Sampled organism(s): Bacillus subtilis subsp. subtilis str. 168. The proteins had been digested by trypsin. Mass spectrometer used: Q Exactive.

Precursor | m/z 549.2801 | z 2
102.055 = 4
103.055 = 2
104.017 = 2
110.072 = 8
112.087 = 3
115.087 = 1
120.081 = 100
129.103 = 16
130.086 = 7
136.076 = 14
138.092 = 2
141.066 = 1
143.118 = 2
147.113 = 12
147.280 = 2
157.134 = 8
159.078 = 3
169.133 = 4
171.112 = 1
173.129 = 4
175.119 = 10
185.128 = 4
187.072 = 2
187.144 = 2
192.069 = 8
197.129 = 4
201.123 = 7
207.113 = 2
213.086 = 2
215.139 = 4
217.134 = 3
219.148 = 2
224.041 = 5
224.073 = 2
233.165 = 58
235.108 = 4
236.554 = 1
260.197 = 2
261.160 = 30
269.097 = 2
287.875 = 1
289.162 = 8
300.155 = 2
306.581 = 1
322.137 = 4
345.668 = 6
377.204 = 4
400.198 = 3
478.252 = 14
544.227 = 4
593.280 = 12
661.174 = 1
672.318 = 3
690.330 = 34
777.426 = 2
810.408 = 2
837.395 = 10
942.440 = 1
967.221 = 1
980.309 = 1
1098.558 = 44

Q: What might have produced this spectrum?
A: FLFPN(deam)TTEK
Estimated confidence: 99%

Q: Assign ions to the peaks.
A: immonium F at 120.081; a2 at 233.165; y6 at 690.330; b2 at 261.160; y1-H2O at 129.103; y4 at 478.252; y5 at 593.280; y1 at 147.113; y7 at 837.395; y1-NH3 at 130.086; y6^2 at 345.668; y3 at 377.204; int PN(deam)TTE at 544.227; immonium E at 102.055; y6-H2O at 672.318; int PN(deam) at 213.086

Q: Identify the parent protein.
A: Bifunctional oligoribonuclease and PAP phosphatase NrnA (nrnA, O34600), residues 160 to 168.

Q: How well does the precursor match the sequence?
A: Computed m/z 549.2793, giving +1.4 ppm error.

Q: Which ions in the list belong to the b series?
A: b2.